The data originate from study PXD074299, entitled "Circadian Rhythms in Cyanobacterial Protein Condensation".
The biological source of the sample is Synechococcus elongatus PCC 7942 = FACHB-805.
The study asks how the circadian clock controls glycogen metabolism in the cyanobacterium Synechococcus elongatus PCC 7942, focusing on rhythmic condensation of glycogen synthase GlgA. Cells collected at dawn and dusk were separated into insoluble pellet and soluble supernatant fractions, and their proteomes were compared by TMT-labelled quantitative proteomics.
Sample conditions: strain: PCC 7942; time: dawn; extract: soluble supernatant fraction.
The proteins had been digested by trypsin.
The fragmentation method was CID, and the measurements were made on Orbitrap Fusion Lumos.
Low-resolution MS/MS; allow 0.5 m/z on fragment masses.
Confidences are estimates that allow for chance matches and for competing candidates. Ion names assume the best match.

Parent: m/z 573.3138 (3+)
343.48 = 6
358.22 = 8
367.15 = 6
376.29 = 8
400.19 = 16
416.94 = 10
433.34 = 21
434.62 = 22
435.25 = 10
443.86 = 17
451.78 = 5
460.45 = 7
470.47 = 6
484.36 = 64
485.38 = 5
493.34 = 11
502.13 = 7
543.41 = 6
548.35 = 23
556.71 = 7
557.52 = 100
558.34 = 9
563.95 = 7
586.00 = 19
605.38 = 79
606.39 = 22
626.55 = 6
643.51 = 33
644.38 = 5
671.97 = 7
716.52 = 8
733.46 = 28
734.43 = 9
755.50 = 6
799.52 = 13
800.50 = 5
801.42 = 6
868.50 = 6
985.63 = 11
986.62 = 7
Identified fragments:
557.52,b8^2
605.38,y4
484.36,b7-18^2
643.51,b10^2
733.46,y5
548.35,y3
606.39,y4+i
433.34,y2
586.00,b9^2
443.86,b6^2
400.19,b5^2
799.52,b5
493.34,b7^2
985.63,b7
416.94,y6^2
734.43,y5+i
376.29,y1
460.45,y7^2
671.97,b11^2
986.62,b7+i
868.50,b6-18
800.50,b5+i
Ranked matches:
- (+229.16)-HDGFISVQGDGK(+229.16), 99%
PTMs: a TMT 6/10/11-plex tag on the N-terminus and a TMT 6/10/11-plex tag on K12 | Elemental formula: C70[13C]8H122N18[15N]2O23 | Calculated monoisotopic mass: 1716.9201 Da | Explained intensity: 79% | Bond coverage: 7 of 11